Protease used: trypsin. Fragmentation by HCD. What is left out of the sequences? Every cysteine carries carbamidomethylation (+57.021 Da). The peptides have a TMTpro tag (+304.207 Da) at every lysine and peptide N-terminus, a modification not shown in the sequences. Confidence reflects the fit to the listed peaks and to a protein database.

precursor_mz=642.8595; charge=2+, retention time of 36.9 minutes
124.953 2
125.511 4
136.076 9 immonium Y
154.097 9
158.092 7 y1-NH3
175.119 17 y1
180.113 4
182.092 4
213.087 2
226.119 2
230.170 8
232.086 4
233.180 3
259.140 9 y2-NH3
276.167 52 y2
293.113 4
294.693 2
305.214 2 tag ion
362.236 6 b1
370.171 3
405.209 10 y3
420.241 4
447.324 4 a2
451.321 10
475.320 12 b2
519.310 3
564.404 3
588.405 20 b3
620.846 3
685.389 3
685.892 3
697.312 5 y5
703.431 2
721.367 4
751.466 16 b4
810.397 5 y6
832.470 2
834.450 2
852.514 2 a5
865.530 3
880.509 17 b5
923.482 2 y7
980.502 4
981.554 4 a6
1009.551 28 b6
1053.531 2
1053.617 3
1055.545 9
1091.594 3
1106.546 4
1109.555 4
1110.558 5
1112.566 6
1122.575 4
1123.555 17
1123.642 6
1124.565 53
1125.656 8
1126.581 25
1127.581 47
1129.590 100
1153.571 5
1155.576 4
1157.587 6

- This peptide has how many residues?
  Its length is 8 residues.

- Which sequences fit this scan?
  GLIYEETR
Assignment confidence: 99%

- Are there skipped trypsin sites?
  Zero missed sites.

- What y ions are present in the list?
  y1, y2, y3, y5, y6 and y7.